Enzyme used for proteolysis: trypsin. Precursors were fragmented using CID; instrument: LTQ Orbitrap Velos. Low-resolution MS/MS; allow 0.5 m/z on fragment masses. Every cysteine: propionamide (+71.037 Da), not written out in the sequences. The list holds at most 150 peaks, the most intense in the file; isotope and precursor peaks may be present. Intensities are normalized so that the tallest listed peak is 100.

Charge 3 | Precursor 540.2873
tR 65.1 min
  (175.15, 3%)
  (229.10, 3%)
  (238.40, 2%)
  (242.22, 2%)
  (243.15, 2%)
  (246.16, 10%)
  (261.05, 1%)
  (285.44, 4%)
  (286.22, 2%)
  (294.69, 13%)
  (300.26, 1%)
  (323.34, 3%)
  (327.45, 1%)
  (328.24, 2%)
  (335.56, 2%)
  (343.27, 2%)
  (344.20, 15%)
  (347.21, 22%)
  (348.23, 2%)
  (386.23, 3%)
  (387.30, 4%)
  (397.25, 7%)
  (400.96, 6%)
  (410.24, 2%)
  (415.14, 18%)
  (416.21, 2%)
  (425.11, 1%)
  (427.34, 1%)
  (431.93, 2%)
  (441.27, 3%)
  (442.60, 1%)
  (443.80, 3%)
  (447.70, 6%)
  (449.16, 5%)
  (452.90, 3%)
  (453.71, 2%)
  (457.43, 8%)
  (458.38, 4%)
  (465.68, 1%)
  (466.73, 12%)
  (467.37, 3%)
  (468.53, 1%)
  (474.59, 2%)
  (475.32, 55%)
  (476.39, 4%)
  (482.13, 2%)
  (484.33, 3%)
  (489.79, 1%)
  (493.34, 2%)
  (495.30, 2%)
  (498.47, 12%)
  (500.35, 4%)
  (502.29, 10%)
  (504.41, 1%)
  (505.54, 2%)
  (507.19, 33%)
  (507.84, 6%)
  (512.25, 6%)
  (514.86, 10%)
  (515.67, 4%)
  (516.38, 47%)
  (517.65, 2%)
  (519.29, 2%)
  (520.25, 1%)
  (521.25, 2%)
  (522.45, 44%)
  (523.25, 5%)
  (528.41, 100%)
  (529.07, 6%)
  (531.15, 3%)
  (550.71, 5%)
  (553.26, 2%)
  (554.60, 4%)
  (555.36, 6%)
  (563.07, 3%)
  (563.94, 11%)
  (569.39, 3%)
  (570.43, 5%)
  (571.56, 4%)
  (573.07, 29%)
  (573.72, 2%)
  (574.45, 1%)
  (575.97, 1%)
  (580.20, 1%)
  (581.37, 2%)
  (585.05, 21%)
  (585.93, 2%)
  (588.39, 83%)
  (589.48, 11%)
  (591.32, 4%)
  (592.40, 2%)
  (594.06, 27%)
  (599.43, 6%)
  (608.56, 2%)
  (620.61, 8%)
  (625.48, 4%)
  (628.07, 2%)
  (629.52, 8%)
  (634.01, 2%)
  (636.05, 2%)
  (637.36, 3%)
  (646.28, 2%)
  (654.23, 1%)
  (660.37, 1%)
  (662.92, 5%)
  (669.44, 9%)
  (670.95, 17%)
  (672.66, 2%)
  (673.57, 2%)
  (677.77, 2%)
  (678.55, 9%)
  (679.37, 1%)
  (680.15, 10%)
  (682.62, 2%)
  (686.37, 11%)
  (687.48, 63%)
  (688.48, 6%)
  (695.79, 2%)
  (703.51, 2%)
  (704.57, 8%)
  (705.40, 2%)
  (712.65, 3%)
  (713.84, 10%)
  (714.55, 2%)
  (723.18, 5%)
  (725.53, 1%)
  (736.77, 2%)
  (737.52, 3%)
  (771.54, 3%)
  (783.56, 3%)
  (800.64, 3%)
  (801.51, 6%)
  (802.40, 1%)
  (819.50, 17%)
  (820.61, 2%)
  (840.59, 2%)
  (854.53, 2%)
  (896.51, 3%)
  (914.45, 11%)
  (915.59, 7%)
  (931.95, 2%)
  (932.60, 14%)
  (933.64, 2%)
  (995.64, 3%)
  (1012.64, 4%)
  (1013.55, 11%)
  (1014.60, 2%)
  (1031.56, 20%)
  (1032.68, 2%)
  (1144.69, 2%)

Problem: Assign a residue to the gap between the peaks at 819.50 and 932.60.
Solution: Spacing 113.10 -> leucine or isoleucine (L/I), residue mass 113.08.

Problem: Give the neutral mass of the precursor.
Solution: 1617.840 Da, i.e. (m/z − 1.00728) × 3.

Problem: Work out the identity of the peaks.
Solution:
175.15	y1+ +R
246.16	y2+ +A
347.21	y3+ +T
475.32	y4+ +Q
588.39	y5+ +I
294.69	y5++
687.48	y6+ +V
800.64	y7+ +I
514.86	y9++ +ID
594.06	y11++ +SA
629.52	y12++ +A
680.15	y13++ +T
591.32	b6+
819.50	b8+ +ID
932.60	b9+ +I
466.73	b9++
1031.56	b10+ +V
516.38	b10++
573.07	b11++ +I
570.43	y5-H2O+
669.44	y6-H2O+
585.05	y11-H2O++
670.95	y13-H2O++
415.14	b4-H2O+
502.29	b5-H2O+
686.37	b7-H2O+
914.45	b9-H2O+
1013.55	b10-H2O+
507.19	b10-H2O++
563.94	b11-H2O++
678.55	b13-H2O++
713.84	b14-H2O++
416.21	b4-H2O+ iso1
476.39	y4+ iso1
589.48	y5+ iso1
592.40	b6+ iso1
688.48	y6+ iso1
820.61	b8+ iso1
933.64	b9+ iso1
1014.60	b10-H2O+ iso1
1032.68	b10+ iso1

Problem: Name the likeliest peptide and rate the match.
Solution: EMTASAIDIVIQTAR 0.99

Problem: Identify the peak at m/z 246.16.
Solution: The peak at m/z 246.16 comes from y2+, that is, the last 2 residues (AR), charge 1+.

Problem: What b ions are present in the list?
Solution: b6, b8, b9, b10 and b11.

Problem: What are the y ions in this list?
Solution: y1, y2, y3, y4, y5, y6, y7, y9, y11, y12 and y13.

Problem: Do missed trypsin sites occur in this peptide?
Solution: Zero missed sites.